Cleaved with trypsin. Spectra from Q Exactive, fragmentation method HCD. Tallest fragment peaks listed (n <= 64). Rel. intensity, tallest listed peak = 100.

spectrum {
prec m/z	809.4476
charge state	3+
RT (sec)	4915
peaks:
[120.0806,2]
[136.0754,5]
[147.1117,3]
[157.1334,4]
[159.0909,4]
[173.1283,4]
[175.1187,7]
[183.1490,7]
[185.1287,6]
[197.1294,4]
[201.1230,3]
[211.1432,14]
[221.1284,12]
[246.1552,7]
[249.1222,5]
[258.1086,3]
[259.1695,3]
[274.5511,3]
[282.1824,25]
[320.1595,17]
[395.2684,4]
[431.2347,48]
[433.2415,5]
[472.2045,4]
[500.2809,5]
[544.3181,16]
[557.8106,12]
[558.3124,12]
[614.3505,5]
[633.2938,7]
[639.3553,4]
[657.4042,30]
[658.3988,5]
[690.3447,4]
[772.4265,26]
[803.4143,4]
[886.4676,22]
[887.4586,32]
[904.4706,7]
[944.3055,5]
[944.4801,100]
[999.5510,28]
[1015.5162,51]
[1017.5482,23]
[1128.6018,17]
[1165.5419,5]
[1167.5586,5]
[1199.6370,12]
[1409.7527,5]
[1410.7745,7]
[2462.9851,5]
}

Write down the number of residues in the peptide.
Its length is 23 residues.

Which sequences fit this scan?
TFAIQELTLPLALAGDDLIGQAR, 0.99

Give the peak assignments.
944.4801: y9 | 1015.5162: y10 | 431.2347: y4 | 887.4586: y8 | 657.4042: y6 | 999.5510: b9-H2O | 772.4265: y7 | 282.1824: internal PLA | 1017.5482: b9 | 886.4676: b8-H2O | 320.1595: b3 | 1128.6018: y11 | 544.3181: y5 | 211.1432: internal LP | 221.1284: a2 | 1199.6370: y12 | 183.1490: internal LP-CO | 246.1552: y2 | 175.1187: y1 | 904.4706: b8 | 185.1287: internal AI | 249.1222: b2 | 433.2415: b4 | 1409.7527: y14 | 803.4143: b7 | 690.3447: b6 | 157.1334: internal AI-CO | 258.1086: internal QE | 120.0806: immonium F

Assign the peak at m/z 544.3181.
m/z: 544.3181 | Ion: y5 | Description: the last 5 residues (IGQAR), charge 1+

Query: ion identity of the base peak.
Peak m/z 944.4801 -> y9: the last 9 residues (GDDLIGQAR), charge 1+.

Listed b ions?
b2, b3, b4, b6, b7, b8 and b9.